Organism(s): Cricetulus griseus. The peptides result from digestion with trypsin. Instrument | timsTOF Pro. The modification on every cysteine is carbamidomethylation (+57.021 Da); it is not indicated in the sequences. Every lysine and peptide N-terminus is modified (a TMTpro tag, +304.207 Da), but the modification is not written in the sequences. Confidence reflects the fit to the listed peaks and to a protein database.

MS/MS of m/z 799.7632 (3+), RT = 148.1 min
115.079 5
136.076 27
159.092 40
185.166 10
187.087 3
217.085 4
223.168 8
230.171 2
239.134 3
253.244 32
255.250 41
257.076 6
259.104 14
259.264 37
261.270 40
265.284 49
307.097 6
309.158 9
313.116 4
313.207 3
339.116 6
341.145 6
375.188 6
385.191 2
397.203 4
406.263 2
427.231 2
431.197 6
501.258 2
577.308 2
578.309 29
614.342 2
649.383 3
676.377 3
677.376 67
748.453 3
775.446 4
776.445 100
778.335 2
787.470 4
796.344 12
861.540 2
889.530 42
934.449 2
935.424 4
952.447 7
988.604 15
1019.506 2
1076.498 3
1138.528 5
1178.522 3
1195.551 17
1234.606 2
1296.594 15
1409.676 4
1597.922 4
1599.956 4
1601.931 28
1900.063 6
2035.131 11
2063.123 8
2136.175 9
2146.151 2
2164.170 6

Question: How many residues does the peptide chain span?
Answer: 20 residues long.

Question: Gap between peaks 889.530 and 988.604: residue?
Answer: The gap is 99.074, which matches valine (V), residue mass 99.068.

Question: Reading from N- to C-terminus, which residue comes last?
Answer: That is threonine (T).

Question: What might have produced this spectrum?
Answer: TGDVVIVLTGWRPGSGYTNT
Confidence in the match: 99%
Runners-up: none found

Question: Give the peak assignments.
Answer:
776.445	b5
677.376	b4
889.530	b6
159.092	immonium W
578.309	b3
1601.931	b12
136.076	immonium Y
1195.551	y11
988.604	b7
1296.594	y12
796.344	y8
2035.131	a17
2136.175	a18
2063.123	b17
952.447	y9
1900.063	b16
2164.170	b18
1138.528	y10
217.085	y2-NH3
935.424	y9-NH3
1409.676	y13
649.383	a4
748.453	a5
1178.522	y11-NH3
2146.151	b18-H2O
501.258	internal TGWR
406.263	b1
778.335	y8-H2O
861.540	a6

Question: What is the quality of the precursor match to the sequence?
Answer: Theoretical m/z = 799.7626, thus error = +0.7 ppm.

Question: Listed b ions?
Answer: b1, b3, b4, b5, b6, b7, b12, b16, b17 and b18.